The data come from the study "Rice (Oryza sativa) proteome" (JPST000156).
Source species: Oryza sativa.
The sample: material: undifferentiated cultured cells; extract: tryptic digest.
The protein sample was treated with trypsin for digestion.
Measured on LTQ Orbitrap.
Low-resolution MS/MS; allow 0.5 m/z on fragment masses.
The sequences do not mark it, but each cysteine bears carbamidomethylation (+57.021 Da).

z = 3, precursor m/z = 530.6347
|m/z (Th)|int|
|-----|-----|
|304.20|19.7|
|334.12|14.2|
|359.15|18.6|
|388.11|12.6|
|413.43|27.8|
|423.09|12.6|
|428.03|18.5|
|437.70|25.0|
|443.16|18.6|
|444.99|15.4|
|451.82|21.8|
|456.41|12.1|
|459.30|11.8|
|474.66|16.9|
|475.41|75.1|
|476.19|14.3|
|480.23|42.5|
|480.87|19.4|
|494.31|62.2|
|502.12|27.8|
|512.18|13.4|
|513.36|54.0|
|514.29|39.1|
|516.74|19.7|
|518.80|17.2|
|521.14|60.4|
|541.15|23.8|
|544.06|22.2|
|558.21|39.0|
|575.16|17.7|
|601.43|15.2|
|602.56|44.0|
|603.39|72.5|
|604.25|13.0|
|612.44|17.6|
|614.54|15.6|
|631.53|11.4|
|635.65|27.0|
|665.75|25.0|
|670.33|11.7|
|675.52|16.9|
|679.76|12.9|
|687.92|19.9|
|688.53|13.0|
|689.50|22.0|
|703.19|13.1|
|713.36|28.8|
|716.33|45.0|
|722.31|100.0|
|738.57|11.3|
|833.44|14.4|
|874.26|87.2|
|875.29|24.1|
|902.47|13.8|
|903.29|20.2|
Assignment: KADLIFGEIQSQIK
Match confidence: very high
Next best: nothing close
Modified residues: none; Chemical formula: C72H120N18O22; Precursor mass error: -0.1 ppm; Share of listed intensity explained: 46%; Backbone bonds with an ion: 10 of 13; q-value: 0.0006; Stretches of unproven order: K1-L4
Explained peaks:
388.11	y3+
475.41	y4+
603.39	y5+
716.33	y6+
423.09	y7++
902.47	y8+
451.82	y8++
428.03	b4+
541.15	b5+
874.26	b8+
437.70	b8++
494.31	b9++
558.21	b10++
665.75	b12++
722.31	b13++
670.33	b6-H2O+
604.25	y5+ iso1
875.29	b8+ iso1